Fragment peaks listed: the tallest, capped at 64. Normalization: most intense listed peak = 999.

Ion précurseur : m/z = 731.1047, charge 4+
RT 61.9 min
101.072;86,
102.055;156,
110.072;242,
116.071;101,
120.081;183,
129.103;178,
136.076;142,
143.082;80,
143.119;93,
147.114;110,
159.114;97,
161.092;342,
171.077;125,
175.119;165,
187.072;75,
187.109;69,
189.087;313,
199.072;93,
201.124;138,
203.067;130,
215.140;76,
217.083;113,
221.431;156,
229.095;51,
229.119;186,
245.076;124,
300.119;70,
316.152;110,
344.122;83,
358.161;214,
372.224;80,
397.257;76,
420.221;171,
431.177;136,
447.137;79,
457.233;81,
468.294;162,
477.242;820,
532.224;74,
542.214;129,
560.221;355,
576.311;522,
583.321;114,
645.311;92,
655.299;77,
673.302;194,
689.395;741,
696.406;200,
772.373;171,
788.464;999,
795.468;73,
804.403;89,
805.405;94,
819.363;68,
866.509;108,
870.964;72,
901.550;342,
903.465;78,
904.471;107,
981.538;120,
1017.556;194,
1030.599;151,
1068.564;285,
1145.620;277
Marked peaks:
147.114  y1 +K
397.257  y3 +HL
468.294  y4 +A
583.321  y5 +D
696.406  y6 +L
795.468  y7 +V
866.509  y8 +A
981.538  y9 +D
1068.564  y10 +S
189.087  b2 +TS
129.103  y1-H2O
904.471  y16-H2O++
171.077  b2-H2O
300.119  b3-H2O
161.092  a2
316.152  int(ESV)
101.072  immonium Q
102.055  immonium E
110.072  immonium H
Proposed sequence: TSESVGEGHPDKIC(cam)DQISDAVLDAHLK
Posterior probability: 90%
Could also be: none close
Calculated mass: 2920.3873 Da | Matched intensity: 26% | Species: Homo sapiens | Precursor neutral mass: 2920.390 Da

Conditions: Origin (species): Homo sapiens. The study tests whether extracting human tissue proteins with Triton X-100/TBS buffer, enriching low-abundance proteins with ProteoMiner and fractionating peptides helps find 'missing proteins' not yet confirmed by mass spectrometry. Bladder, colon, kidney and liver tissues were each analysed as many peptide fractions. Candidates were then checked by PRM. Sample conditions: material: liver tissue; method: LC-MS/MS, Q Exactive HF. Precursors were fragmented using HCD.